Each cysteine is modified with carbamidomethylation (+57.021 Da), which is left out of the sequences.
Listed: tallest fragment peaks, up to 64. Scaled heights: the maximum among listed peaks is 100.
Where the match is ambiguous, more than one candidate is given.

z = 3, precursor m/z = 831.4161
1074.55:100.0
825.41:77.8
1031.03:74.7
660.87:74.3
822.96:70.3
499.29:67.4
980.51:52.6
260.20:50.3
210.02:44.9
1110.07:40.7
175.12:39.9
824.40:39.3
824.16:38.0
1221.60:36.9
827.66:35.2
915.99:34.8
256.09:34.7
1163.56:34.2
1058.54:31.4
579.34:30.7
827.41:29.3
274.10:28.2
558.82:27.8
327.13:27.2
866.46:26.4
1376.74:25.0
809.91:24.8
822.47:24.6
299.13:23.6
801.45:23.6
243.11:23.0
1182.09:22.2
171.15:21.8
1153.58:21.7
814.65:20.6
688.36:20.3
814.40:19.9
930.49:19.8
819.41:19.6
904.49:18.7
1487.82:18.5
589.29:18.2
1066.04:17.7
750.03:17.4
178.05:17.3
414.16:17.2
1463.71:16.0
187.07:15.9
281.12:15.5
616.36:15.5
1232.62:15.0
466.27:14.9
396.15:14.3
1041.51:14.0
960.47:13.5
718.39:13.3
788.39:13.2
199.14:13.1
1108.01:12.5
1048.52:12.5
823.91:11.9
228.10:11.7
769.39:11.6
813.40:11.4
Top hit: EGSASTEVLRTEAEQCKNLELK
Estimated confidence: 0.99
Molecular formula: C102H174N30O40S
Monoisotopic mass: 2491.2224 Da
Precursor mass error: +1.6 ppm
Intensity explained: 41%
Cleavages seen: 13 of 21
Protein: U5 small nuclear ribonucleoprotein 200 kDa helicase (Snrnp200, Q6P4T2)
Position in protein: 754-775
Organism: Mus musculus
Precursor neutral mass: 2491.226 Da
Interpreted peaks: b2 (187.07) | b3-H2O (256.09) | y2 (260.20) | b3 (274.10) | b4-H2O (327.13) | b5-H2O (414.16) | y5 (616.36) | y20³⁺ (769.39) | y21³⁺ (788.39) | y13²⁺ (809.91) | precursor-H2O³⁺ (825.41) | y14²⁺ (866.46) | y7 (904.49) | y15²⁺ (915.99) | y16²⁺ (980.51) | y17²⁺ (1031.03) | y18-NH3²⁺ (1066.04) | y18²⁺ (1074.55) | b20-H2O²⁺ (1108.01) | y19²⁺ (1110.07) | y20²⁺ (1153.58) | y21²⁺ (1182.09) | y10 (1232.62)

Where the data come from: Sample species: Mus musculus. Experimental condition: strain: E14TG2a embryonic stem cells; material: nuclear extract; genotype: control (no tagged E2F6); treatment: anti-HA immunoprecipitation. Instrument of acquisition: Q Exactive Plus.